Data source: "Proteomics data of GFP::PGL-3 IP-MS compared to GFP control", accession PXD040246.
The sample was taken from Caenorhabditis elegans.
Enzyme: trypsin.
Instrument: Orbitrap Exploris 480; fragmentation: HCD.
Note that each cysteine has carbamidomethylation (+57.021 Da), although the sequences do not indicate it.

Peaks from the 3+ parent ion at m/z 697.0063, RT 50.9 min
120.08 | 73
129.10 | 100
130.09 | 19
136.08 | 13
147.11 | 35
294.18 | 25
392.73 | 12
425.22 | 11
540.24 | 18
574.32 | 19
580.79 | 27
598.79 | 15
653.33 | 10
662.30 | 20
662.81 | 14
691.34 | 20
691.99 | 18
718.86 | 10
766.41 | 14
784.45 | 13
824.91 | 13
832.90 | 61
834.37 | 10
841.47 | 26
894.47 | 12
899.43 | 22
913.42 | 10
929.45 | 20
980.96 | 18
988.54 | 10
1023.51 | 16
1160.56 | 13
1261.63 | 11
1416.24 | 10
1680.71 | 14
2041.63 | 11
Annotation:
mz,ion
147.11,y1
294.18,y2
425.22,y3
540.24,y4
653.33,y5
766.41,y6
894.47,y7
1023.51,y8
1160.56,y9
580.79,y9++
1261.63,y10
899.43,y14++
980.96,y15++
929.45,b7
662.30,b10++
718.86,b11++
832.90,b13++
129.10,y1-H2O
130.09,y1-NH3
691.34,precursor-NH3+++
120.08,imm F
136.08,imm Y
Best candidate: KYNQFFTHEQLLDMFK [90%]
Mods: none
Chemical formula: C98H141N23O26S
Calculated monoisotopic mass: 2088.0139 Da
Precursor mass error: -8.0 ppm
Share of listed intensity explained: 75%
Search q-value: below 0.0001
Protein: Fatty acid synthase (fasn-1, P91871)
Observed mass: 2087.997 Da